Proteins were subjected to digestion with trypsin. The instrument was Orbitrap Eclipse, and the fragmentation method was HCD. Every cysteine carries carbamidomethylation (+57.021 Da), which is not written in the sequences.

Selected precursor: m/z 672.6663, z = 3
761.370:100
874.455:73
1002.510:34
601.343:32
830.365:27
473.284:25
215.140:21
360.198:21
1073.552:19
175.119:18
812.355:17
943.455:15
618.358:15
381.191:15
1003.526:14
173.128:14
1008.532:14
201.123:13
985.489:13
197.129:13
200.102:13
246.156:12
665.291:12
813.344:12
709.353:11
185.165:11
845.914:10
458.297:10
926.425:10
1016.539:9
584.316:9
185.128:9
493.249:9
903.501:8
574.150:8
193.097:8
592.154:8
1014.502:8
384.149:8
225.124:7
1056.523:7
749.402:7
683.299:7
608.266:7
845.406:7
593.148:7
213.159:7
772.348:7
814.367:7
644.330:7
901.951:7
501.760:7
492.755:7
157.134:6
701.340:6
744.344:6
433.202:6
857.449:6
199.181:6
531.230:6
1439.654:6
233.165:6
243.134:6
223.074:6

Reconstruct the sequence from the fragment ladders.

In neutral form, the 3+ precursor at m/z 672.6663 has a mass of 2014.977 Da.

y series, read from the C-terminus, beginning at water plus a proton (19.018):
y1 175.119: +156.101 = R
y2 246.156: +71.037 = A
y3 360.198: +114.042 = N
y4 473.284: +113.086 = L/I
y5 601.343: +128.059 = Q
y6 761.370: +160.027 = C(+57.02)
y7 874.455: +113.085 = L/I
y8 1002.510: +128.055 = Q
y9 1073.552: +71.042 = A
Beyond the last y ion, up to the whole peptide (MH+): 942.43 = an open gap

b ions read from the N-terminal end; the starting point is a proton (1.007):
b2 243.134: +242.127 = possibly E + L/I, or K + N
b 683.299: +440.165 = an open gap
b 830.365: +147.066 = F
b 943.455: +113.090 = L/I

Putting the steps together: [242.127][440.165]FLAQLCQLNAR. This is not a full sequence. L stands for leucine or isoleucine, which have the same mass.

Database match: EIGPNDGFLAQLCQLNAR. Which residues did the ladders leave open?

242.127 = EI (calculated 242.127)
440.165 = GPNDG (calculated 440.166)
The peptide's calculated mass is 2014.989 Da.

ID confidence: firm
Ion assignments:
m/z 761.370: y6
m/z 874.455: y7
m/z 1002.510: y8
m/z 601.343: y5
m/z 830.365: b8
m/z 473.284: y4
m/z 215.140: a2
m/z 360.198: y3
m/z 1073.552: y9
m/z 175.119: y1
m/z 812.355: b8-H2O
m/z 943.455: b9
m/z 381.191: y6 2+
m/z 985.489: y8-NH3
m/z 200.102: int(AQ)
m/z 246.156: y2
m/z 665.291: b7-H2O
m/z 813.344: b8-NH3
m/z 926.425: b9-NH3
m/z 584.316: y5-NH3
m/z 185.128: int(LA)
m/z 384.149: int(GPND)
m/z 225.124: b2-H2O
m/z 1056.523: y9-NH3
m/z 683.299: b7
m/z 608.266: b6-H2O
m/z 501.760: y8 2+
m/z 157.134: int(LA-CO)
m/z 744.344: y6-NH3
m/z 243.134: b2